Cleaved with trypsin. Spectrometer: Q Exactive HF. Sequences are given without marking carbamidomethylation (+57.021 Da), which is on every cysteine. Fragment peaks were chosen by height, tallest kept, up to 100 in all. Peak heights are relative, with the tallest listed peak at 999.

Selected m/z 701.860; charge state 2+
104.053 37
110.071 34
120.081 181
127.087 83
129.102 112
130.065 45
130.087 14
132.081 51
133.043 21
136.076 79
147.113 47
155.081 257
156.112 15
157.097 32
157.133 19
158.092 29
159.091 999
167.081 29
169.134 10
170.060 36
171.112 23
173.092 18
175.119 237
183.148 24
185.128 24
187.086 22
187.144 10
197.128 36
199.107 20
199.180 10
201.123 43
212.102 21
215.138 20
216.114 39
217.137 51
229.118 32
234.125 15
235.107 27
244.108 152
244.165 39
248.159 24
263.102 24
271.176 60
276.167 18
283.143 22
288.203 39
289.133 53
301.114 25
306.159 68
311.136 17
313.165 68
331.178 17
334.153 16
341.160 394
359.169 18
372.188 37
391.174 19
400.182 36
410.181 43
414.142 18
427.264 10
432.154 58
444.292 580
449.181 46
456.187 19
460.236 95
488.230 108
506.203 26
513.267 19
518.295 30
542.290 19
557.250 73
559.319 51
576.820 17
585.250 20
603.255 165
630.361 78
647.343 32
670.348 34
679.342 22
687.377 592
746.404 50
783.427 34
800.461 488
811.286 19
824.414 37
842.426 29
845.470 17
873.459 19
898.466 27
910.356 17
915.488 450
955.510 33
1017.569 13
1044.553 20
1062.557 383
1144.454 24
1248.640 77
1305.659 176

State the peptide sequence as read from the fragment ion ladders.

For the precursor at m/z 701.860 in charge state 2+, the neutral mass is 1401.705 Da.

y ions: C-terminus first, starting mass water plus a proton (19.018):
y1 175.119: +156.101 = R
y2 288.203: +113.084 = L/I
y ion 444.292: +156.089 = a gap that fits R, or G + V (order open)
y ion 559.319: +115.027 = D
y ion 630.361: +71.042 = A
y ion 687.377: +57.016 = G
y ion 800.461: +113.084 = L/I
y ion 915.488: +115.027 = D
y ion 1062.557: +147.069 = F
y ion 1248.640: +186.083 = W
y ion 1305.659: +57.019 = G
Spacing between the final y ion and MH+: 97.05 = P

b ladder from the N-terminus, baseline proton = 1.007:
b2 155.081: +154.074 = a gap that fits G + P (order open)
b3 341.160: +186.079 = W
b4 488.230: +147.070 = F
b5 603.255: +115.025 = D

Reading, N- to C-terminus: PGWFDLGAD<156.089>LR (unresolved stretches are given as masses). Leu and Ile weigh the same, so both are written L.

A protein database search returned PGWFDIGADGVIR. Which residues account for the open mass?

156.089 Da is GV, whose residues add up to 156.090.
Whole peptide: calculated 1401.704 Da, measured 1401.705.

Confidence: very high, 99%
Assignments: 159.091 = immonium W | 687.377 = y7 | 444.292 = y4 | 800.461 = y8 | 915.488 = y9 | 341.160 = b3 | 1062.557 = y10 | 155.081 = b2 | 175.119 = y1 | 120.081 = immonium F | 1305.659 = y12 | 603.255 = b5 | 244.108 = int GW | 129.102 = int GV-CO | 488.230 = b4 | 460.236 = a4 | 127.087 = a2 | 630.361 = y6 | 1248.640 = y11 | 306.159 = int WF-CO | 313.165 = a3 | 271.176 = y2-NH3 | 559.319 = y5 | 449.181 = int WFD | 201.123 = int DI-CO | 216.114 = int GW-CO | 288.203 = y2 | 670.348 = y7-NH3 | 157.097 = int GV | 229.118 = int DI | 158.092 = y1-NH3 | 235.107 = int FD-CO | 898.466 = y9-NH3 | 506.203 = int GWFD | 301.114 = int GADG | 263.102 = int FD | 171.112 = int IG | 585.250 = b5-H2O | 1044.553 = y10-H2O | 391.174 = int GWF | 542.290 = y5-NH3 | 334.153 = int WF | 427.264 = y4-NH3